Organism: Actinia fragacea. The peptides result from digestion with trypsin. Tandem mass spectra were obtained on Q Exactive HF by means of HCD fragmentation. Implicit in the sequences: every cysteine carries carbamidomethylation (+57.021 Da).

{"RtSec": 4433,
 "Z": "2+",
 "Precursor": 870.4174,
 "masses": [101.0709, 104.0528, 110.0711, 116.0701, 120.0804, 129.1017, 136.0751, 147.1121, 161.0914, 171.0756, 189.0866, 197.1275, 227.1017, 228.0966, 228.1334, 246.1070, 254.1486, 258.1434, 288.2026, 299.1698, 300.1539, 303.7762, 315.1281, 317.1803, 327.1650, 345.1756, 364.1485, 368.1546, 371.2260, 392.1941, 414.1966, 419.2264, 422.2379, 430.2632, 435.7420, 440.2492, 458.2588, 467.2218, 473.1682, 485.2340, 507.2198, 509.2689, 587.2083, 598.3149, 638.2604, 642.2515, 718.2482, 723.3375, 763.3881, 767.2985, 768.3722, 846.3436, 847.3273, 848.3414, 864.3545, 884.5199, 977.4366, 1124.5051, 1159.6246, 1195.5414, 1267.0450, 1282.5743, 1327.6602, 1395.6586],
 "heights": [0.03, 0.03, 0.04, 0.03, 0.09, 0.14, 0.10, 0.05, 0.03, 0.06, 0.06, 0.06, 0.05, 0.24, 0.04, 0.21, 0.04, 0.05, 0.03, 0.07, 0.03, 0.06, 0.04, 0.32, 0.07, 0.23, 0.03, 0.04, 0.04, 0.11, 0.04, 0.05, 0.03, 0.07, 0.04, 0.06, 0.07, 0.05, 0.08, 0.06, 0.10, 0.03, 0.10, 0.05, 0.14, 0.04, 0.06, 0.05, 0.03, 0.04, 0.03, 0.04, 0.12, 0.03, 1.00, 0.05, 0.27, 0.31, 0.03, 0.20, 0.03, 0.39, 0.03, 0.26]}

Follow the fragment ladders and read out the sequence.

The precursor, m/z 870.4174 with charge state 2+, has neutral mass 1738.820 Da.

The y series is read from the C-terminus and starts from water plus a proton (19.018):
y1 147.1121: +128.0943 = K
y3 392.1941: +245.0820 = a gap that may be M + N (this step gives no order)
y4 507.2198: +115.0257 = D
y5 638.2604: +131.0406 = M
y6 767.2985: +129.0381 = E
y7 864.3545: +97.0560 = P
y8 977.4366: +113.0821 = L/I
y9 1124.5051: +147.0685 = F
y10 1195.5414: +71.0363 = A
y11 1282.5743: +87.0329 = S
y12 1395.6586: +113.0843 = L/I
Beyond the last y ion, up to the whole peptide (MH+): 344.17 = a gap (residues unknown)

b ions: N-terminus first, starting mass one proton (1.007):
b2 189.0866: +188.0793 = a gap that may be G + M, or S + T (this step gives no order)
b3 246.1070: +57.0204 = G
b4 345.1756: +99.0686 = V
b5 458.2588: +113.0832 = L/I
b? 763.3881: +305.1293 = a gap (residues unknown)

Combined: (188.0793 Da)GVLSAFLPEMD(245.0820 Da)K. These steps give only the mass of each gap. Leu and Ile weigh the same, so both are written L.

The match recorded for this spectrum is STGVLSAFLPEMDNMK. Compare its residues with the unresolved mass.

188.0793 = ST (calculated 188.080)
245.0820 = NM (calculated 245.083)
The peptide's calculated mass is 1738.827 Da.

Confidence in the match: very high
Annotation: y7 (864.3545), y11 (1282.5743), a4 (317.1803), y9 (1124.5051), y8 (977.4366), y12 (1395.6586), b3-H2O (228.0966), b4 (345.1756), b3 (246.1070), y10 (1195.5414), y5 (638.2604), y1-H2O (129.1017), y7-NH3 (847.3273), y3 (392.1941), y4 (507.2198), internal-PEMDN (587.2083), F immonium (120.0804), internal-PEMD (473.1682), a5 (430.2632), b4-H2O (327.1650), b5 (458.2588), b2 (189.0866), internal-PEMDNM (718.2482), b2-H2O (171.0756), b5-H2O (440.2492), y1 (147.1121), internal-TGV (258.1434), internal-LSAF (419.2264), b7-H2O (598.3149), internal-PE (227.1017), y7-H2O (846.3436), y6 (767.2985), internal-TGVL (371.2260), M immonium (104.0528), a2 (161.0914), b8 (763.3881)